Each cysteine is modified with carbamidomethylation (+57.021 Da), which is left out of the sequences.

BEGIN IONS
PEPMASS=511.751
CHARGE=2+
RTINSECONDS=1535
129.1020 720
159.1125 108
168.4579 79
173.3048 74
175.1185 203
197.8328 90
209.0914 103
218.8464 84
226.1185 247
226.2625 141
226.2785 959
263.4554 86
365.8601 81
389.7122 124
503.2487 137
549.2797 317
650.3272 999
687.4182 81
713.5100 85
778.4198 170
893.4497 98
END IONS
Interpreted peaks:
175.1185 → y1
389.7122 → y6++
549.2797 → y4
650.3272 → y5
778.4198 → y6
893.4497 → y7
Assignment: [Acetyl]-SDKTCTIR
Probability correct: 0.99
Monoisotopic mass: 1021.4862 Da
Intensity explained: 38%
Cleavages seen: 5 of 7
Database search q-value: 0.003
From protein: 40S ribosomal protein S24 (CHLRE_10g456200v5, A8I0I1)
Organism: Chlamydomonas reinhardtii

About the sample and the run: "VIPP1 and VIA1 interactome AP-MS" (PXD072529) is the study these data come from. Species listed for the study: Synechocystis sp. PCC 6803 and Chlamydomonas reinhardtii. Experimental condition: extract: co-immunoprecipitation eluate, in-gel trypsin digest. The enzyme used for digestion was trypsin. These are HCD spectra.